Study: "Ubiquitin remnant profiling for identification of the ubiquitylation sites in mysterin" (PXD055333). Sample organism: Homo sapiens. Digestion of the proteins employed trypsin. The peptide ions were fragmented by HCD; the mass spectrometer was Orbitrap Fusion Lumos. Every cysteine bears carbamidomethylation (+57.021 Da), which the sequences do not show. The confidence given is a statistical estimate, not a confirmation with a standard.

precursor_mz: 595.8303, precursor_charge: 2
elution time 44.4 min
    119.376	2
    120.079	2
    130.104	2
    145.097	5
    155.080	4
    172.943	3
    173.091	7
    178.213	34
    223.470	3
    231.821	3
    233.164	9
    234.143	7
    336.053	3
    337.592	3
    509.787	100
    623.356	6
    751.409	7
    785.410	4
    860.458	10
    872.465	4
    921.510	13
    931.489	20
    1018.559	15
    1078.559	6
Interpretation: ATPGLQK[GG]FSK (prob. 0.95)
Modifications: a diglycine remnant of ubiquitin on K7; Calculated monoisotopic mass: 1189.6455 Da; Mass error: +0.4 ppm; Cleavages seen: 5 of 9; Source protein: Nuclear pore complex protein Nup107 (NUP107, P57740); Neutral mass: 1189.646 Da; Residues the ladder does not order: A1-T2, G4-L5, K7-F8, S9-K10
Assignments:
120.079,Imm-F
145.097,a2
155.080,b2-H2O
173.091,b2
234.143,y2
509.787,y8++
623.356,y4
751.409,y5
921.510,y7
1018.559,y8